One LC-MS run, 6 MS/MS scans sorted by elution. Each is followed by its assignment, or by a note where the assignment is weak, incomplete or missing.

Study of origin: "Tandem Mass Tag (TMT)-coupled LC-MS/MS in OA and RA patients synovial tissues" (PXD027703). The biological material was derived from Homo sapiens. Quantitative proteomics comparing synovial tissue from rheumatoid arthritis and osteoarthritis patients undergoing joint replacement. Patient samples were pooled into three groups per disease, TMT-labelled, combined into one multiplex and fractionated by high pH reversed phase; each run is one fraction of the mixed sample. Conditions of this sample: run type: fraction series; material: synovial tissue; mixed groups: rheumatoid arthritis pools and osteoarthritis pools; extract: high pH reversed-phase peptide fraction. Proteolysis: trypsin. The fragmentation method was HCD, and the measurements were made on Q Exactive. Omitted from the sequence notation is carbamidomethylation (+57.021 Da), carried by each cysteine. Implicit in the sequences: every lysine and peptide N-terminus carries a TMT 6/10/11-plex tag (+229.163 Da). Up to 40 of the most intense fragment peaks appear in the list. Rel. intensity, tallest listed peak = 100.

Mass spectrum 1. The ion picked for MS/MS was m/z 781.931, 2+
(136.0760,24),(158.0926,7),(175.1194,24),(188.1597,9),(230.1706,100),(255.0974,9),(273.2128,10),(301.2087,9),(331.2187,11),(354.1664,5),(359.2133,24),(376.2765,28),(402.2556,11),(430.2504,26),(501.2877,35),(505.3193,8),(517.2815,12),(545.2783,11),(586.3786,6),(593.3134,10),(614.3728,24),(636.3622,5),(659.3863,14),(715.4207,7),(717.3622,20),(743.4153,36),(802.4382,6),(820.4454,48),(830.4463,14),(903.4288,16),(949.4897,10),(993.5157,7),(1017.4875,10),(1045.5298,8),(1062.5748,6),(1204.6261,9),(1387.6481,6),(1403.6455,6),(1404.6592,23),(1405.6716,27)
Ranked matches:
* EAALEPSMEK (prob. 99%)
Elemental formula: C62[13C]8H117N13[15N]2O22S | Explained intensity: 58% | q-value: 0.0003 | Precursor neutral mass: 1561.847 Da
Matched peaks: 230.1706 (whole tag), 820.4454 (y5), 743.4153 (b5), 501.2877 (b3), 376.2765 (y1), 430.2504 (b2), 614.3728 (b4), 359.2133 (b1), 402.2556 (a2), 331.2187 (a1), 949.4897 (y6), 505.3193 (y2), 715.4207 (a5), 1062.5748 (y7), 802.4382 (y5-H2O), 586.3786 (a4), 636.3622 (y3)
Another precursor seems to contribute: AEDTAIYYCAR/2 at m/z 781.38, with 175.1194 (y1), 545.2783 (b3), 717.3622 (b5), 830.4463 (b6), 993.5157 (b7), 1017.4875 (y8), 1387.6481 (b10)

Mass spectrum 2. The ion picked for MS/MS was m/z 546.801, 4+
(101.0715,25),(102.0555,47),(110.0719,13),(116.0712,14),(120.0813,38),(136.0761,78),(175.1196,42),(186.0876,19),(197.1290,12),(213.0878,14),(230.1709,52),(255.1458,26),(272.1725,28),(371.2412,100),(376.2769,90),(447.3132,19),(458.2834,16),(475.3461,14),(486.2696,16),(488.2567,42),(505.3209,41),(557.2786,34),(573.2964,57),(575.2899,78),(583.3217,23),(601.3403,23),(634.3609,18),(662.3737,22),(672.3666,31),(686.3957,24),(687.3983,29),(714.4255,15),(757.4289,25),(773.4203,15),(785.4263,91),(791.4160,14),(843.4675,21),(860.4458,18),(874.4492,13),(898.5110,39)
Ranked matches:
* EESPLLIGQQSTVSDVPR (prob. 99%)
Elemental formula: C91[13C]4H159N24[15N]O33 | Explained intensity: 60% | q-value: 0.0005 | Precursor neutral mass: 2183.175 Da
Matched peaks: 371.2412 (y3), 785.4263 (b5), 575.2899 (b3), 573.2964 (y5), 230.1709 (whole tag), 102.0555 (imm E), 488.2567 (b2), 175.1196 (y1), 898.5110 (b6), 557.2786 (b3-H2O), 672.3666 (y6), 272.1725 (y2), 255.1458 (y2-NH3), 101.0715 (imm Q), 757.4289 (a5), 186.0876 (internal GQ), 860.4458 (y8), 486.2696 (y4), 773.4203 (y7), 197.1290 (internal VP)
Another precursor seems to contribute: EELLEYEEK/3 at m/z 547.30, with 376.2769 (y1), 505.3209 (y2), 601.3403 (b3), 634.3609 (y3), 714.4255 (b4), 843.4675 (b5)

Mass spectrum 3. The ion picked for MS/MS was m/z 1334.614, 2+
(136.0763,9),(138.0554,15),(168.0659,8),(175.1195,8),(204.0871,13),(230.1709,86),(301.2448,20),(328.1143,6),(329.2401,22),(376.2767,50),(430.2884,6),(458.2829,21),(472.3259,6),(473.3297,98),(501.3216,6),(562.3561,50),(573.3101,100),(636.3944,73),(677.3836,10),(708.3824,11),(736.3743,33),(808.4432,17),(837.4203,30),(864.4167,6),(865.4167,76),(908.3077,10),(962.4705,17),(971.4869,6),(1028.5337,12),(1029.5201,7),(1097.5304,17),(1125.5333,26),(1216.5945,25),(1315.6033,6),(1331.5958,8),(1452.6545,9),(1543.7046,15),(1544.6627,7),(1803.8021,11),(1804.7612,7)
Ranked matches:
* VEDYEPYPDDGMGYGDYPK (prob. 99%)
Elemental formula: C115[13C]8H172N22[15N]2O40S | Explained intensity: 80% | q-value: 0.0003 | Precursor neutral mass: 2667.213 Da
Matched peaks: 573.3101 (b3), 473.3297 (y2), 230.1709 (whole tag), 865.4167 (b5), 636.3944 (y3), 376.2767 (y1), 736.3743 (b4), 837.4203 (a5), 1125.5333 (b7), 1216.5945 (y9), 329.2401 (b1), 458.2829 (b2), 301.2448 (a1), 808.4432 (y5), 962.4705 (b6), 1543.7046 (y12), 1028.5337 (y7), 708.3824 (a4), 1803.8021 (y14), 1452.6545 (b10), 136.0763 (imm Y), 328.1143 (internal PDD), 430.2884 (a2)

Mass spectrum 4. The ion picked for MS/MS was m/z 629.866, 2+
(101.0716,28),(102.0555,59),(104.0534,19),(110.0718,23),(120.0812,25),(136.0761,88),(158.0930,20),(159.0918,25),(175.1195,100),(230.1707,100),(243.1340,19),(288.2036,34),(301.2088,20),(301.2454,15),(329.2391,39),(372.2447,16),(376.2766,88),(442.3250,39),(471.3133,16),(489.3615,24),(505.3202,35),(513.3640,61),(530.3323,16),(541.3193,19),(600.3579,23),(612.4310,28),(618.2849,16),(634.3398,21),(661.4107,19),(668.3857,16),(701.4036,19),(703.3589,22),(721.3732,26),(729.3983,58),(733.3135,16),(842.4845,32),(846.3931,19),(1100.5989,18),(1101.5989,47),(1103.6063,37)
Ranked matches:
* AAVEELLER (prob. 99%)
Elemental formula: C52[13C]4H96N13[15N]O18 | Explained intensity: 36% | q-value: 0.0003 | Precursor neutral mass: 1257.717 Da
Matched peaks: 175.1195 (y1), 230.1707 (whole tag), 102.0555 (imm E), 729.3983 (b5), 842.4845 (b6), 600.3579 (b4), 301.2088 (b1), 158.0930 (y1-NH3), 701.4036 (a5), 530.3323 (y4), 372.2447 (b2), 471.3133 (b3)

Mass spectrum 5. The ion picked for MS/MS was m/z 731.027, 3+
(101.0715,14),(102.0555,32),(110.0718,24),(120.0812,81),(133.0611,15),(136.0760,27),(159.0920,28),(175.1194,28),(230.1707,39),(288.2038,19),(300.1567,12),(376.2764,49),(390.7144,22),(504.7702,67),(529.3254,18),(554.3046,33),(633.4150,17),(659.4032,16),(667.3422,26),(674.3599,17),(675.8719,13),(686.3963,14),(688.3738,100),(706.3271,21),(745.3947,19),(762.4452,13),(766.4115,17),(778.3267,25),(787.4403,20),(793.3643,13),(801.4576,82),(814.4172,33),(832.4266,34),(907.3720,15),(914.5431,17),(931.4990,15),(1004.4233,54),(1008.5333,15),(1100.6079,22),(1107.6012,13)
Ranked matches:
* WLLEGTPSSASEGDEDLR (prob. 60%)
* other (prob. 40%)
Precursor neutral mass: 2190.059 Da
Matched peaks: 230.1707 (whole tag), 102.0555 (imm E), 175.1194 (y1), 159.0920 (imm W), 288.2038 (y2), 529.3254 (b2)

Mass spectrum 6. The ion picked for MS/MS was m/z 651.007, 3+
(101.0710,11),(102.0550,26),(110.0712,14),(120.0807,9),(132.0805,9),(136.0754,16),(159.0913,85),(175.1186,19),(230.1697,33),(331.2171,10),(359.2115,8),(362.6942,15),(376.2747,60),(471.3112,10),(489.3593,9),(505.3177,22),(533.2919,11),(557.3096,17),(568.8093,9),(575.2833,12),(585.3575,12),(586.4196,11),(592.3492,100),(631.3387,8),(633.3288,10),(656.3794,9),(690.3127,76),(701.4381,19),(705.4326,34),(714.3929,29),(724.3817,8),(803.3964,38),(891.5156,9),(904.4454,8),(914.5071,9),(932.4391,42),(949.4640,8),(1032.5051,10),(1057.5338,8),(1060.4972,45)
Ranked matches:
* ETDDLEQWISEK (prob. 99%)
Elemental formula: C80[13C]8H137N17[15N]2O30 | Explained intensity: 70% | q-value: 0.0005 | Precursor neutral mass: 1949.999 Da
Matched peaks: 592.3492 (y3), 159.0913 (imm W), 690.3127 (b4), 376.2747 (y1), 1060.4972 (b7), 932.4391 (b6), 803.3964 (b5), 705.4326 (y4), 230.1697 (whole tag), 102.0550 (imm E), 505.3177 (y2), 575.2833 (b3), 101.0710 (imm Q), 331.2171 (a1), 1032.5051 (a7), 891.5156 (y5), 359.2115 (b1), 904.4454 (a6)